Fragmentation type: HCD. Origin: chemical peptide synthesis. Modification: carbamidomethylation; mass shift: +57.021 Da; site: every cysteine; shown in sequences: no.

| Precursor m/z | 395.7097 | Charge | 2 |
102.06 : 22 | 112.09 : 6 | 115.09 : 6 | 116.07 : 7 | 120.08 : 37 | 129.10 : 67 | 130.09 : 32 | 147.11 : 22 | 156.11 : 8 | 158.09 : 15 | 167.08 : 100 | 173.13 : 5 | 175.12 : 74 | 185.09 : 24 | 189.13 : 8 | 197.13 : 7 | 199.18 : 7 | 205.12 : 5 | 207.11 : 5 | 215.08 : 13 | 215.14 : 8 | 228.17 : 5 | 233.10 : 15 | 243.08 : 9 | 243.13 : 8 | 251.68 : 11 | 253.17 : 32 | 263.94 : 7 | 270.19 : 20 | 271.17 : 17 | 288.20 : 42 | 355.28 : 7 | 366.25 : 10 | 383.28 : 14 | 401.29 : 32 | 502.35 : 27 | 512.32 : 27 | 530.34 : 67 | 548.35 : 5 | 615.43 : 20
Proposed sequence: EMELLR
Estimated confidence: good, 95%
Molecular formula: C33H59N9O11S; Calculated monoisotopic mass: 789.4055 Da; Observed mass: 789.405 Da
Explained peaks: 102.06 a1+; 112.09 imm R-NH3; 158.09 y1-NH3+; 175.12 y1+; 233.10 a2+; 243.08 b2-H2O+; 270.19 y2-H2O+; 271.17 y2-NH3+; 288.20 y2+; 383.28 y3-H2O+; 401.29 y3+; 512.32 y4-H2O+; 530.34 y4+